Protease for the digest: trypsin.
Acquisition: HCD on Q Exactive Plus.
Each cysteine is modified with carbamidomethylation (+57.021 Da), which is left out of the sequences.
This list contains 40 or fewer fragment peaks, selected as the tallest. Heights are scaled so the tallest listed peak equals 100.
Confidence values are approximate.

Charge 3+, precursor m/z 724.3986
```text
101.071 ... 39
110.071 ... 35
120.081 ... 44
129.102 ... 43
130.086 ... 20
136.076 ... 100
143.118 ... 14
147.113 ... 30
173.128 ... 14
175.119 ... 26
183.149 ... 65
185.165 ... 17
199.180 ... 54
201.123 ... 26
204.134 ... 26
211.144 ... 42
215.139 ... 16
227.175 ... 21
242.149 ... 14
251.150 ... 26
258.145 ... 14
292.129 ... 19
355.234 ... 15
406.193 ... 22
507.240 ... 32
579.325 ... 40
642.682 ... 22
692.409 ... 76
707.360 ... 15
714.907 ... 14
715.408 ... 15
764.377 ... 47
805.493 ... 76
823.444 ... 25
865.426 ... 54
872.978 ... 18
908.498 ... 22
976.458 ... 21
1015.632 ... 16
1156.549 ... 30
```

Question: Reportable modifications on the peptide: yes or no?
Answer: No modifications to list.

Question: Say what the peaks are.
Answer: y1 at 147.113, y2 at 204.134, y4 at 406.193, y5 at 507.240, y7 at 707.360, y8 at 764.377, y9 at 865.426, y11 at 1156.549, b2 at 251.150, b5 at 579.325, b6 at 692.409, b7 at 805.493, b9 at 1015.632, y1-18 at 129.102, y1-17 at 130.086, y10-17 at 976.458, y17-18^2+ at 908.498, internal SL-28 at 173.128, internal LP-28 at 183.149, internal LL-28 at 199.180, internal SL at 201.123, internal LP at 211.144, internal LT at 215.139, internal LL at 227.175, internal LQ at 242.149, internal GSL at 258.145, internal YQ at 292.129, internal LQL at 355.234, imm(Q) at 101.071, imm(H) at 110.071, imm(Y) at 136.076

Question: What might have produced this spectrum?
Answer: LHSLQLLPIYQTGSLTSDGK
Chance of being right: 0.99